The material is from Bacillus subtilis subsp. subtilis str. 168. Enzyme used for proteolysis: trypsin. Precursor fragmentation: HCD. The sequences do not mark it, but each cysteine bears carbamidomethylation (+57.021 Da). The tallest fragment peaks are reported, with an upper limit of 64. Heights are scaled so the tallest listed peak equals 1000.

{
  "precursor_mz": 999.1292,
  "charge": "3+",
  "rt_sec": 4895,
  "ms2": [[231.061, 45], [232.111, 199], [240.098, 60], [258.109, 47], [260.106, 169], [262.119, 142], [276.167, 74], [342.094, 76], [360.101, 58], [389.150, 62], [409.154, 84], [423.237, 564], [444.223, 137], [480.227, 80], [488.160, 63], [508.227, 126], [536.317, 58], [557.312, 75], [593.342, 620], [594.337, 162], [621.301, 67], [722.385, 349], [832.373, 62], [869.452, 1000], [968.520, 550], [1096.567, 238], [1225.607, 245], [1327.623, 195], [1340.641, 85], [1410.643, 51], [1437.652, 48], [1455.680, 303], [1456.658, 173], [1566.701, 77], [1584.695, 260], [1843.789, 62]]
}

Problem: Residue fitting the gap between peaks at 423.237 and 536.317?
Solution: A difference of 113.080 is observed; it matches leucine or isoleucine (L/I), residue mass 113.084.

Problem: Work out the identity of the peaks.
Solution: 276.167 = y2 +TR; 423.237 = y3 +F; 536.317 = y4 +I; 593.342 = y5 +G; 722.385 = y6 +E; 869.452 = y7 +F; 968.520 = y8 +V; 1096.567 = y9 +Q; 1225.607 = y10 +E; 1340.641 = y11 +D; 1455.680 = y12 +N[Deamidated]; 1584.695 = y13 +E; 1843.789 = y15 +CV; 262.119 = b3 +GFG; 409.154 = b4 +M[Oxidation]; 508.227 = b5 +V; 621.301 = b6 +I; 1437.652 = y12-H2O; 1566.701 = y13-H2O; 444.223 = b5-CH4SO; 557.312 = b6-CH4SO; 832.373 = b8-NH3; 480.227 = a5; 231.061 = int(N[Deamidated]D); 232.111 = int(VC-CO); 240.098 = int(EQ-H2O); 258.109 = int(EQ); 260.106 = int(VC); 342.094 = int(EN[Deamidated]D-H2O); 360.101 = int(EN[Deamidated]D); 389.150 = int(CVE); 488.160 = int(N[Deamidated]DEQ)

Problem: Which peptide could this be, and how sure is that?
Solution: GFGM[Oxidation]VINNGFVCVEN[Deamidated]DEQVFEGIFTR
Probability correct: 90%

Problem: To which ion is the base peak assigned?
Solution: Ion y7 is the peak at m/z 869.452: the last 7 residues (FEGIFTR), charge 1+.